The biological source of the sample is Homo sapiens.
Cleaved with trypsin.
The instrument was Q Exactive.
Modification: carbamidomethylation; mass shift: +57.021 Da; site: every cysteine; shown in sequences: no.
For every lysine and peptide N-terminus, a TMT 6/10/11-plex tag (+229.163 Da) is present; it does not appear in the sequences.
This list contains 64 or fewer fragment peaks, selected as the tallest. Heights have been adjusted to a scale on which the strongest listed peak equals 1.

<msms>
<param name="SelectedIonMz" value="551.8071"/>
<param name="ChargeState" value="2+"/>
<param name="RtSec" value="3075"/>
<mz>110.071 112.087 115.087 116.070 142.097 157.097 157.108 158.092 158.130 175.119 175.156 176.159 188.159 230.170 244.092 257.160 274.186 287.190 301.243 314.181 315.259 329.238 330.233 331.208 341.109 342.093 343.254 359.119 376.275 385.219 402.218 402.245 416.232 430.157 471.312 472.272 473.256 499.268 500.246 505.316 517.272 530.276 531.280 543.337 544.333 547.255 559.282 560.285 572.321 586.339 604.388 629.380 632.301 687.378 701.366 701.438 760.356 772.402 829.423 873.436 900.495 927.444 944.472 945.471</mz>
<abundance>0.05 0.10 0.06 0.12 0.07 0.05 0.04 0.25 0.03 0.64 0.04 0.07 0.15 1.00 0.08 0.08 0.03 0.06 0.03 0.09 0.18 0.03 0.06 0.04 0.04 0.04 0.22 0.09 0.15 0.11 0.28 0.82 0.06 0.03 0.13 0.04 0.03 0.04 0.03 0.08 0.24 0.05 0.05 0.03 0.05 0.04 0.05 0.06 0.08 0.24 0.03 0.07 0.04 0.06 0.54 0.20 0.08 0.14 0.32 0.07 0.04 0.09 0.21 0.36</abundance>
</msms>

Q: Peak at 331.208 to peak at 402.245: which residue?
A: The spacing comes out at 71.037. That corresponds to alanine (A), residue mass 71.037.

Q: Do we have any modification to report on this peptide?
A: Modified: yes (deamidation on N3).

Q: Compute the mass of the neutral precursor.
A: M = (m/z − 1.00728) × 2 = 1101.600 Da.

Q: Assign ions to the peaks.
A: R-NH3 immonium (112.09), internal GV (157.10), y1-H2O (157.11), y1-NH3 (158.09), y1 (175.12), whole tag (230.17), internal QN(deam) (244.09), y2-NH3 (257.16), y2 (274.19), y3-NH3 (314.18), a1 (315.26), y3 (331.21), b1 (343.25), internal QN(deam)D (359.12), y4-NH3 (385.22), y4 (402.25), internal QN(deam)DA (430.16), b2 (471.31), y5-NH3 (500.25), y5 (517.27), b3 (586.34), y6 (632.30), b4 (701.37), y7 (760.36), b5 (772.40), b6 (829.42)

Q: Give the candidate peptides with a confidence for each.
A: IQN(deam)DAGVR
Conf.: confident

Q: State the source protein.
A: Far upstream element-binding protein 1 (FUBP1, Q96AE4), residues 301 to 308 (other genes whose proteins hold it: 2).

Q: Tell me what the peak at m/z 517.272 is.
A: The peak at m/z 517.272 is the ion y5, which here means the last 5 residues (DAGVR), charge 1+.